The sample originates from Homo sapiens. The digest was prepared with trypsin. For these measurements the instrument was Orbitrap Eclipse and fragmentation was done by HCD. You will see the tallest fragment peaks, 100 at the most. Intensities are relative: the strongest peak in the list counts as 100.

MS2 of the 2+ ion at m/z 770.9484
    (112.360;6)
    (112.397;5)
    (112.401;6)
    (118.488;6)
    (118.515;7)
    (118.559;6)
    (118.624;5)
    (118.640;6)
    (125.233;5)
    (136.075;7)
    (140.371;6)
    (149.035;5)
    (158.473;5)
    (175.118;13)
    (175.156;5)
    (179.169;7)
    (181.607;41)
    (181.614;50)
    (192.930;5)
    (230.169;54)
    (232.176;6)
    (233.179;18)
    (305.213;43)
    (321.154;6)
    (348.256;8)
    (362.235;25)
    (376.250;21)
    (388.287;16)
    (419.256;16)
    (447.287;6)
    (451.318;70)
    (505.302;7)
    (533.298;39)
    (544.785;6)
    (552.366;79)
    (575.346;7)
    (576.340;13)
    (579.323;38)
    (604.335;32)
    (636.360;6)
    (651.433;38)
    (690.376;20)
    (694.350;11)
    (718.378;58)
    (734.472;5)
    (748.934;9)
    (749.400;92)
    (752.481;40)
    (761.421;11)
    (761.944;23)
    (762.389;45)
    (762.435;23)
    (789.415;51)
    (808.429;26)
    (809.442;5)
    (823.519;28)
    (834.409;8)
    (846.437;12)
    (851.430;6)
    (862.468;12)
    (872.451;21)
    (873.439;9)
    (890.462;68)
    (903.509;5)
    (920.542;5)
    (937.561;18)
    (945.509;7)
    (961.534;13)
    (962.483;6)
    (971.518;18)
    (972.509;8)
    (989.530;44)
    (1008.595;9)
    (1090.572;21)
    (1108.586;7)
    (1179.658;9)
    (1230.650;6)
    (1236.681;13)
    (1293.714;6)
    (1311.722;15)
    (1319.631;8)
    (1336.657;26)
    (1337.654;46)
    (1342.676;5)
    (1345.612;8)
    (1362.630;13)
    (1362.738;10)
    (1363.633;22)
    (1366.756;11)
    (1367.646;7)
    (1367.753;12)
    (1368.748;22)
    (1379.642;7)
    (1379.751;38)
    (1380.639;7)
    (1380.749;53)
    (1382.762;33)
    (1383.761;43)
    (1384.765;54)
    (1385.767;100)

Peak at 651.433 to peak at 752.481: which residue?
The gap amounts to 101.048; the matching residue is threonine (T) at residue mass 101.048.

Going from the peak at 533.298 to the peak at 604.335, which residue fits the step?
The gap comes to 71.037. The residue that fits is alanine (A), residue mass 71.037.

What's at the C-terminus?
K, that is, lysine.

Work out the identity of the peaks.
552.366 (y2), 451.318 (y1), 890.462 (b7), 718.378 (b5), 789.415 (b6), 989.530 (b8), 305.213 (cleaved tag), 752.481 (y4), 533.298 (b3), 651.433 (y3), 604.335 (b4), 823.519 (y5), 362.235 (b1), 761.944 (parent-H2O++), 762.435 (parent-NH3++), 872.451 (b7-H2O), 1090.572 (b9), 971.518 (b8-H2O), 937.561 (y6), 419.256 (b2), 961.534 (a8), 576.340 (a4), 862.468 (a7), 761.421 (a6), 873.439 (b7-NH3), 1179.658 (y9), 1008.595 (y7), 972.509 (b8-NH3), 505.302 (a3), 734.472 (y4-H2O), 920.542 (y6-NH3)

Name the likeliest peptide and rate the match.
(+304.21)-GGNANATVTK(+304.21) [firm]